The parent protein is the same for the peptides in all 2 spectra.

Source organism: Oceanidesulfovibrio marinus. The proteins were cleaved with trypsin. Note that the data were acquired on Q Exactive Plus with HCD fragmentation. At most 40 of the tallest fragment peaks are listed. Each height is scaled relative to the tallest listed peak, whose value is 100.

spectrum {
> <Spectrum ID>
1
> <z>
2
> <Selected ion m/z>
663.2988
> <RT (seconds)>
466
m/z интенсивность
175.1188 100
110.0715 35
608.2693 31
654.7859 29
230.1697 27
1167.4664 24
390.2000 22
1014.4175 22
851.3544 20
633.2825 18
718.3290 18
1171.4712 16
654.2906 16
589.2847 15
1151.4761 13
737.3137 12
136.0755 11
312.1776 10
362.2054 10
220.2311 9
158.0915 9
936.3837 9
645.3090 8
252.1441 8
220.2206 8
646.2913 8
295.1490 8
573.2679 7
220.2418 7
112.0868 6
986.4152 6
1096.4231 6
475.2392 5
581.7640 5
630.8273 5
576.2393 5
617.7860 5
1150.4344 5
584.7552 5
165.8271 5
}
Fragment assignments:
y1: 175.1188
y2: 312.1776
y3: 475.2392
y4: 589.2847
y4++: 295.1490
y5: 718.3290
b1: 390.2000
b2: 608.2693
b3: 737.3137
b4: 851.3544
b5: 1014.4175
b6: 1151.4761
b6++: 576.2393
y1-NH3: 158.0915
a1: 362.2054
p-H2O++: 654.2906
p-NH3++: 654.7859
imm(H): 110.0715
imm(R-NH3): 112.0868
imm(Y): 136.0755
tag ion: 230.1697
Proposed peptide: (+229.16)-C(+57.02)W(+31.99)ENYHR
Certainty: 90%

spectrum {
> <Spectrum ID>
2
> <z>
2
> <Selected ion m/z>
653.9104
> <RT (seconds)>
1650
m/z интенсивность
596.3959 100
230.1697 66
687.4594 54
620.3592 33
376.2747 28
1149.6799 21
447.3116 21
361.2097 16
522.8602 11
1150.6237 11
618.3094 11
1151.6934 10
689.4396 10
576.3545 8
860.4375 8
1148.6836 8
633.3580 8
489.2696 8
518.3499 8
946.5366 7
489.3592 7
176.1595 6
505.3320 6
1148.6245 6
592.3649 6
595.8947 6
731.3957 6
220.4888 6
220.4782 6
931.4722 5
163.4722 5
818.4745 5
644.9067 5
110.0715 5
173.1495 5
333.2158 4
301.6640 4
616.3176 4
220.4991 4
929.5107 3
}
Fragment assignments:
y1: 376.2747
y2: 489.3592
y4: 687.4594
y5++: 522.8602
y6++: 596.3959
b3: 620.3592
a3: 592.3649
p-H2O++: 644.9067
int. FK(+229.16): 505.3320
tag ion: 230.1697
Proposed peptide: DFK(+229.16)PTLK(+229.16)
Certainty: 99%

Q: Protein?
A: Adenylyl-sulfate reductase subunit alpha (DQK91_00230, A0A6P1ZPA3).

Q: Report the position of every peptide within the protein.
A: DFKPTLK (495-501), CWENYHR (594-600).

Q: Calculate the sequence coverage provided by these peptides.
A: They cover 14 of 664 residues (2%).